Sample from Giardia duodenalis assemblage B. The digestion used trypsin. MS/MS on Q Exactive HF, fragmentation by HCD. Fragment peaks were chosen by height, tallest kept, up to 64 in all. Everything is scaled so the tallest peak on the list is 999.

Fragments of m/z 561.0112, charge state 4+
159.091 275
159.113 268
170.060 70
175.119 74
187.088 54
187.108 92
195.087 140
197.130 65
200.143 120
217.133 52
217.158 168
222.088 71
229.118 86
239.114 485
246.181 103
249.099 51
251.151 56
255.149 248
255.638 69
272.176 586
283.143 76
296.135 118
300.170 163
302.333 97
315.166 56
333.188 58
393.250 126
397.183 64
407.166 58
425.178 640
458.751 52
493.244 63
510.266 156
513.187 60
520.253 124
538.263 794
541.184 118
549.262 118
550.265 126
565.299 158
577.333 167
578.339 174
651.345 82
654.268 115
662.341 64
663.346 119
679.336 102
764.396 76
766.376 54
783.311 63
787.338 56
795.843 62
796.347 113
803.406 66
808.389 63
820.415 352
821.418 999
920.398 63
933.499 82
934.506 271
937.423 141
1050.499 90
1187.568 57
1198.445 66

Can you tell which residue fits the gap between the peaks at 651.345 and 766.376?
Observed difference: 115.031. Matching residue: aspartate (D). Residue mass: 115.027.

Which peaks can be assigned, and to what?
197.130 y3++; 239.114 b2; 246.181 y2; 296.135 b3; 393.250 y3; 397.183 a4; 407.166 b4-H2O; 425.178 b4; 510.266 a5; 520.253 b5-H2O; 538.263 b5; 541.184 internal DC[Carbamidomethyl]QH; 565.299 y5; 651.345 b6; 679.336 y6; 766.376 b7; 787.338 y13-NH3++; 795.843 y13++; 796.347 y13++ iso1; 808.389 y7; 920.398 y8-NH3; 937.423 y8; 1050.499 y9; 1187.568 y10

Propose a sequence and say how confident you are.
#1 THGEILDC[Carbamidomethyl]QHIEENGDFVK | almost certain
Probably mixed in: WLGTLSESAR, charge 2, m/z 560.29; its peaks: 175.119 y1; 300.170 b2; 333.188 y3; 549.262 y5; 820.415 y8; 933.499 y9